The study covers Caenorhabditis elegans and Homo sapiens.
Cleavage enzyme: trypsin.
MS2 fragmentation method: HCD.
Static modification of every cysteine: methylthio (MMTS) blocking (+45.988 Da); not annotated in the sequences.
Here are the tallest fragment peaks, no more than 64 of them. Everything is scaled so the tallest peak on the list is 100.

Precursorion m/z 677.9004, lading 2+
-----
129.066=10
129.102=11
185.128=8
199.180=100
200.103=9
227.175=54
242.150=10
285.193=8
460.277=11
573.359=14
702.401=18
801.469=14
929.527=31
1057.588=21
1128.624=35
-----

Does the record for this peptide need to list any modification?
Modifications to report: none.

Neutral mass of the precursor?
From (m/z − 1.00728) × 2 we get 1353.786 Da.

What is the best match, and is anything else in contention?
- LLAGAGAVEIELAK, probability 99%

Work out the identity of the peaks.
199.180	a2
227.175	b2
1128.624	y12
929.527	y9
1057.588	y11
702.401	y6
573.359	y5
801.469	y7
460.277	y4
129.102	y1-H2O
242.150	internal-LAG
129.066	internal-AG
200.103	internal-AGA
185.128	internal-LA

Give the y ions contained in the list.
y4, y5, y6, y7, y9, y11 and y12.